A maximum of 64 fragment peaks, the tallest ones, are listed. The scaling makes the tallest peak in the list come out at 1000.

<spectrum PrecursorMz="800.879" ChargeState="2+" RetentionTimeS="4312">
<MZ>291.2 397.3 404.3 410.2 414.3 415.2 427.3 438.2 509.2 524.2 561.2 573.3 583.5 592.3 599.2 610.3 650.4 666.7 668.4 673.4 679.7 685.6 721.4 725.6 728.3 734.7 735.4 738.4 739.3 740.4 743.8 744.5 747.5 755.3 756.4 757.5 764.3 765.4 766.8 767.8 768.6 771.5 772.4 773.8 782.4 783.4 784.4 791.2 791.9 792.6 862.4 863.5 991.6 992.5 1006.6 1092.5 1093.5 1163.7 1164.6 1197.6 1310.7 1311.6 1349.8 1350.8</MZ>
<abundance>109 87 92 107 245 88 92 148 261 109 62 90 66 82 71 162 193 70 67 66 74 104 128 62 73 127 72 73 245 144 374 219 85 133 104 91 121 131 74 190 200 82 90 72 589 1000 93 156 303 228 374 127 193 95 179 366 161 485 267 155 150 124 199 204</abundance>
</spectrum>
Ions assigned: 291.2 (y(3) +GSK) | 404.3 (y(4) +L) | 862.4 (y(8)) | 991.6 (y(9) +E) | 1092.5 (y(10) +T) | 1163.7 (y(11) +A) | 1349.8 (y(12) +W) | 743.8 (y(13)++ +H) | 772.4 (y(14)++ +G) | 438.2 (b(4)) | 509.2 (b(5) +A) | 610.3 (b(6) +T) | 739.3 (b(7) +E) | 1197.6 (b(11)) | 1310.7 (b(12) +L) | 592.3 (b(6)-H2O) | 721.4 (b(7)-H2O) | 410.2 (a(4)) | 791.9 (parent-H2O++) | 740.4 (b(7) isotope) | 863.5 (y(8) isotope) | 992.5 (y(9) isotope) | 1093.5 (y(10) isotope) | 1164.6 (y(11) isotope) | 1311.6 (b(12) isotope)
Top candidate: GGHWATEGC(pam)QVLGSK [likely]
Observed mass: 1599.743 Da

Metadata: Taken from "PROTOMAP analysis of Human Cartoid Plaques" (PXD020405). The sample was taken from Homo sapiens. The study compares the proteome of ruptured (ulcerated) regions of human carotid atherosclerotic plaques with stable plaque tissue from the same specimens, using the PROTOMAP approach. Conditions of this sample: material: carotid atherosclerotic plaque tissue; clinical group: carotid atherosclerosis; method: SDS-PAGE in-gel tryptic digest, label-free LC-MS/MS; fraction: gel band 7. Cleavage enzyme: trypsin. Fragmentation by CID. Fragment m/z values are accurate only to about 0.5.